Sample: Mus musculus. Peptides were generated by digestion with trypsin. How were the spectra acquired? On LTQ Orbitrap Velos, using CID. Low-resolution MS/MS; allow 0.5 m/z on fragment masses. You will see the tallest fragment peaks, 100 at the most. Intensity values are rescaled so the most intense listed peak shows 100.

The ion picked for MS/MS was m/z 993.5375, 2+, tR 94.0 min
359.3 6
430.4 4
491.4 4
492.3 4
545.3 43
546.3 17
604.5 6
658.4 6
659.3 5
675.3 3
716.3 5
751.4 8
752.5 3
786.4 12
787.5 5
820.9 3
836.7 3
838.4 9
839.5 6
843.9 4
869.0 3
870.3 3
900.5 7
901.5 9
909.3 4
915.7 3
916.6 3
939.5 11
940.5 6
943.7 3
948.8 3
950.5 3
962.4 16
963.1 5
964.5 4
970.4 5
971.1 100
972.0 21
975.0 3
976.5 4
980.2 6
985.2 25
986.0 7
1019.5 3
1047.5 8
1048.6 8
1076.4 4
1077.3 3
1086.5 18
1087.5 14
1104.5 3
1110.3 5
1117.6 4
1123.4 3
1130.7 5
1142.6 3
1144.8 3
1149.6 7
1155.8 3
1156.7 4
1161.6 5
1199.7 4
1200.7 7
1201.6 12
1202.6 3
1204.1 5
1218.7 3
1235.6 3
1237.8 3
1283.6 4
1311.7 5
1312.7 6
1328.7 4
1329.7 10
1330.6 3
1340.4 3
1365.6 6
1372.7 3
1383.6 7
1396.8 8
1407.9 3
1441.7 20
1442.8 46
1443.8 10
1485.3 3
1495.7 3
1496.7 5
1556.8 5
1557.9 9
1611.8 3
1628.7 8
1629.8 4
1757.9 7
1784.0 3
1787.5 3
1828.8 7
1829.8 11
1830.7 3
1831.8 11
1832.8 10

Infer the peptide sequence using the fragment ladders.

The neutral mass calculated from the precursor m/z 993.5375 and charge 2+ is 1985.060 Da.

From the C-terminus, the y series, with water plus one proton (19.018) as its origin:
y2 491.4: +472.4 = possibly D + K(+229.16) (order not shown)
y3 604.5: +113.1 = L/I
y4 751.4: +146.9 = F
y5 838.4: +87.0 = S
y6 939.5: +101.1 = T
y7 1086.5: +147.0 = F
y8 1200.7: +114.2 = N
y9 1328.7: +128.0 = Q
y10 1441.7: +113.0 = L/I
y11 1556.8: +115.1 = D
Going from the last y ion to the whole peptide (MH+): 429.3 = possibly A + E, or L/I + S, or T + V, after taking off the terminal +229.16 (order not shown)

Series: b; read from: N-terminus; start: a proton (1.007):
b ion 545.3: +544.3 = possibly C(+125.05) + S, or E + W, after taking off the terminal +229.16 (order not shown)
b ion 658.4: +113.1 = L/I
b ion 786.4: +128.0 = Q
b ion 900.5: +114.1 = N
b ion 1047.5: +147.0 = F
b ion 1235.6: +188.1 = possibly G + M, or S + T (order not shown)
b ion 1495.7: +260.1 = possibly E + M, or F + L/I, or L/I + M(+15.99), or P + Y (order not shown)
Going from the last b ion to the whole peptide (MH+ minus water): 472.4 = possibly D + K(+229.16) (order not shown)

Result: {429.3}DLQNFTSFL{472.4}, incomplete where a mass is shown. Each L may be isoleucine.

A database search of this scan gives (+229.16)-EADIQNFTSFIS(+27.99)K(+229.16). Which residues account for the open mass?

429.3: (+229.16)-EA, 429.243 by calculation
472.4: S(+27.99)K(+229.16), 472.285 by calculation
Total: 1985.051 Da calculated, 1985.060 Da from the precursor.

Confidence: 0.90
Peak labels: {"y2": 491.4, "y3": 604.5, "y4": 751.4, "y5": 838.4, "y6": 939.5, "y7": 1086.5, "y8": 1200.7, "y9": 1328.7, "y10": 1441.7, "y11": 1556.8, "b3": 545.3, "b4": 658.4, "b5": 786.4, "b6": 900.5, "b7": 1047.5, "b9": 1235.6, "b11": 1495.7, "y9-NH3": 1311.7, "b10-NH3": 1365.6, "a7": 1019.5, "precursor-NH3++": 985.2, "b3 13C": 546.3, "y4 13C": 752.5, "b5 13C": 787.5, "y5 13C": 839.5, "y6 13C": 940.5, "y7 13C": 1087.5}